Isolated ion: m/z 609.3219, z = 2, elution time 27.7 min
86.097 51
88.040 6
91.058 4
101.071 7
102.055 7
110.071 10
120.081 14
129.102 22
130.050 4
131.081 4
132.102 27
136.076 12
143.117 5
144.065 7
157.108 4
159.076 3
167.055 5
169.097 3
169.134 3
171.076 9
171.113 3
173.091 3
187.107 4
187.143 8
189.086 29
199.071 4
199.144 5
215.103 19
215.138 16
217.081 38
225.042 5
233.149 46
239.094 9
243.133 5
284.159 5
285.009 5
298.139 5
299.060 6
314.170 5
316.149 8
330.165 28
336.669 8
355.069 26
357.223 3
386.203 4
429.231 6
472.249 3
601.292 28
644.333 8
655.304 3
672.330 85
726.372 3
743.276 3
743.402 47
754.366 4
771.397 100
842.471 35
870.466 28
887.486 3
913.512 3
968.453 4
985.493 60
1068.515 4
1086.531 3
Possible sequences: {"REVSEAVVDTL": "firm, 99%"}
Error: -0.6 ppm | Backbone bonds with an ion: 7 of 10 | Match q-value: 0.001 | Species: Homo sapiens | Measured neutral mass: 1216.629 Da | Order taken from the database: R1-S4
Fragment matches:
Imm-L/I: 86.097
Imm-D: 88.040
Imm-E: 102.055
y1: 132.102
int AV-CO: 143.117
int VS-H2O: 169.097
int AV: 171.113
int VS: 187.107
int SE-CO: 189.086
int SE-H2O: 199.071
int VV: 199.144
int VD: 215.103
y2-H2O: 215.138
int SE: 217.081
y2: 233.149
int EVS-H2O: 298.139
int VVD: 314.170
int EVS: 316.149
y3-H2O: 330.165
b6²⁺: 336.669
a3: 357.223
b7²⁺: 386.203
y4-H2O: 429.231
b4: 472.249
b5: 601.292
a6: 644.333
b6-NH3: 655.304
b6: 672.330
a7: 743.402
b7-NH3: 754.366
b7: 771.397
a8: 842.471
b8: 870.466
b9: 985.493
b10: 1086.531

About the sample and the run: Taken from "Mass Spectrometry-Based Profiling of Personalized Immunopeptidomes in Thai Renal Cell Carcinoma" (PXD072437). Species: Homo sapiens. Conditions of this sample: material: kidney tumour tissue; clinical group: renal cell carcinoma; extract: HLA class I immunopeptides (W6/32 immunoprecipitation); fraction: 3. Take into account that no protease digestion was applied to these peptides. Data acquired on Q Exactive HF.